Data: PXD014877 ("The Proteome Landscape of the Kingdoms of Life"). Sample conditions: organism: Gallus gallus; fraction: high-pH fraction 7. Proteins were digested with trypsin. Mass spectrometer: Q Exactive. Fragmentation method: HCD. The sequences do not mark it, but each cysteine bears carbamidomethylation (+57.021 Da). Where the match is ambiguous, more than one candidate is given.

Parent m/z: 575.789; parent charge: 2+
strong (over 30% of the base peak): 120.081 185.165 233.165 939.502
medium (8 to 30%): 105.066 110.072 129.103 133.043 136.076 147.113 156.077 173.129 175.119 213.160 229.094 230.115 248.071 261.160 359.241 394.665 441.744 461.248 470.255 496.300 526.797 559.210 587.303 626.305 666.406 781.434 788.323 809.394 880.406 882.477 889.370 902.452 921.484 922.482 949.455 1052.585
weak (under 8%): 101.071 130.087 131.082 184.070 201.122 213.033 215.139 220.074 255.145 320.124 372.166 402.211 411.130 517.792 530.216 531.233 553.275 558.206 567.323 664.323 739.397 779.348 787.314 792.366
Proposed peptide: NNIQQMFQK (90%)
Mods: none
Chemical formula: C49H79N15O15S
Theoretical neutral mass: 1149.5601 Da
Share of listed intensity explained: 15%
Bond coverage: 4 of 8
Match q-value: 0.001
Species: Gallus gallus
Matched peaks: immonium Q 101.07, immonium F 120.08, y1-H2O 129.10, y1-NH3 130.09, y1 147.11, b2 229.09, y4 553.28, y5-NH3 664.32, y6-NH3 792.37, y6 809.39, y7 922.48
Probable co-eluting peptide: VLGTDGLHALR (2+), giving y1 175.12, b2 213.16, y3 359.24, y4 496.30, y6 666.41, y7 781.43, y8 882.48, y9 939.50, y10 1052.59